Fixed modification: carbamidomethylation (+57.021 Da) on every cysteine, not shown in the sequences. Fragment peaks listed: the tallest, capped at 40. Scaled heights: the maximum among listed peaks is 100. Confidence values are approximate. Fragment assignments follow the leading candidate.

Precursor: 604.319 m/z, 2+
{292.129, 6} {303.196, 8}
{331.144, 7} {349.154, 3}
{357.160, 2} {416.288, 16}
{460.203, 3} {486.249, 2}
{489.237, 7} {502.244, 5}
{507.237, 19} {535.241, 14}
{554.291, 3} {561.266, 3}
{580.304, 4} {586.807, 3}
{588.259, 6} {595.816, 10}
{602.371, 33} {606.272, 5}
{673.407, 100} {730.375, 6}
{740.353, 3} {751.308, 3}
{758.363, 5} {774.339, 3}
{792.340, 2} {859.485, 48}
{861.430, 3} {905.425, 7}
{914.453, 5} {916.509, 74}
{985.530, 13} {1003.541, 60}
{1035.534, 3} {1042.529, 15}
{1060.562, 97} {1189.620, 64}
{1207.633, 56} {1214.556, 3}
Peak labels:
292.13: b3
331.14: b4-H2O
349.15: b4
416.29: y4
588.26: b6-H2O
602.37: y5
606.27: b6
673.41: y6
774.34: b7-H2O
792.34: b7
859.49: y7
905.43: b8
916.51: y8
985.53: y9-H2O
1003.54: y9
1060.56: y10
1207.63: prec
Likeliest peptide: FGSGWAWLGVK, high
Molecular formula: C60H82N14O13
Calculated mass: 1206.6186 Da
Bonds covered: 8 of 10
Precursor neutral mass: 1206.623 Da
Order not shown by the fragments: G9-K11

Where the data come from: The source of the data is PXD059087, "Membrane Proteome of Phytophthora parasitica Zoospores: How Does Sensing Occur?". The specimen is from Phytophthora nicotianae. Sample details: material: zoospore flagella membrane fraction; time: zoospore stage; medium: V8 liquid medium, then 2% water agar for 7 days, zoospores released in water; extract: membrane-enriched (Mem-PER), SDS-PAGE gel band in-gel tryptic digest. The proteins underwent trypsin digestion. Acquisition was done on timsTOF Pro.